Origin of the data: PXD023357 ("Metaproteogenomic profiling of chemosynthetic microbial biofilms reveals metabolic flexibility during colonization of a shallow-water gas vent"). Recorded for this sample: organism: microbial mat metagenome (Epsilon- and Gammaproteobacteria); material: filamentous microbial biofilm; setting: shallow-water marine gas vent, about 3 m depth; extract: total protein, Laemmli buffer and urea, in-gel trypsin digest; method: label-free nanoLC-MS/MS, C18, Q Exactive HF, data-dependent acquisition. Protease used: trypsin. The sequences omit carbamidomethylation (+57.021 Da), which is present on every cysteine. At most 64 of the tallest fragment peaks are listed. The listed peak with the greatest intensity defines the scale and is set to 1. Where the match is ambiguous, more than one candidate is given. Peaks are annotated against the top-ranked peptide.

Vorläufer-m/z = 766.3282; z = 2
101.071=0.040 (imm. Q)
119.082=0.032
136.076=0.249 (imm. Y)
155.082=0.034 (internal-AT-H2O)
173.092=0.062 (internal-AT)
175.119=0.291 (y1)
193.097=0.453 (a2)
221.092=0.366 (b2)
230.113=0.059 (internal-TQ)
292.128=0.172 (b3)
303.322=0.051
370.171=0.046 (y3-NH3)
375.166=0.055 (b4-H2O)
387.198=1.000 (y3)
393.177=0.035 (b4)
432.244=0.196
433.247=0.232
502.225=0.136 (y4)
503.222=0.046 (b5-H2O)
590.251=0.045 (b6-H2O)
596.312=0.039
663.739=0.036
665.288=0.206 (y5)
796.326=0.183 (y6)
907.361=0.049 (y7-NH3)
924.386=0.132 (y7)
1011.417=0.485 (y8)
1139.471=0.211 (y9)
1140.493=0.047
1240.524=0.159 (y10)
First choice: GYATQSQMYDPDR
Probability correct: 99%
Share of listed intensity explained: 88%
Bonds covered: 10 of 12
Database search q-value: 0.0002
Precursor neutral mass: 1530.642 Da